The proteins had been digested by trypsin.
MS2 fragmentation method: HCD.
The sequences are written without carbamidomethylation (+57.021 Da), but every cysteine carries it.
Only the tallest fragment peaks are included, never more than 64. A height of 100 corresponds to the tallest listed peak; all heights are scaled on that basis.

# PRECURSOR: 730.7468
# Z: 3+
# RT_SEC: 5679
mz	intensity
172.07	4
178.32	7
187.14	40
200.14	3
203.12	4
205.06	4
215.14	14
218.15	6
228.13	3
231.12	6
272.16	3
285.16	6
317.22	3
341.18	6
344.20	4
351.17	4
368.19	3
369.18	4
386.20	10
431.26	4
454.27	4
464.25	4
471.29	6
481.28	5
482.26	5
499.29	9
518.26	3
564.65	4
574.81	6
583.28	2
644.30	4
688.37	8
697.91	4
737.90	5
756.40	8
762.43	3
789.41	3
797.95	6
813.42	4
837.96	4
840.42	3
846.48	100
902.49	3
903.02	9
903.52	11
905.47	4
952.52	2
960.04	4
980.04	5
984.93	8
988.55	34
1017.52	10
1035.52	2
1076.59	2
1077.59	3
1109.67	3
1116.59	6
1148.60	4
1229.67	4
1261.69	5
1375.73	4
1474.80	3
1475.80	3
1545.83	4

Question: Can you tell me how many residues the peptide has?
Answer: 21 residues long.

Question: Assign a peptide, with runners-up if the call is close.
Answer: {"TLGNLPAEERPQVGALINVAK": "confident"}

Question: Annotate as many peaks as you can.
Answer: 172.07: internal-GN, 187.14: a2, 200.14: y2-H2O, 215.14: b2, 218.15: y2, 228.13: internal-NL, 272.16: b3, 285.16: internal-LGN, 317.22: y3, 368.19: b4-H2O, 369.18: b4-NH3, 386.20: b4, 431.26: y4, 471.29: a5, 481.28: b5-H2O, 482.26: b5-NH3, 499.29: b5, 583.28: internal-PAEER, 697.91: y13^2, 762.43: y14^2, 797.95: y15^2, 837.96: y16-NH3^2, 846.48: y16^2, 903.02: y17^2, 903.52: y17^2 isotope, 960.04: y18^2, 980.04: y19-NH3^2, 988.55: y19^2, 1109.67: y11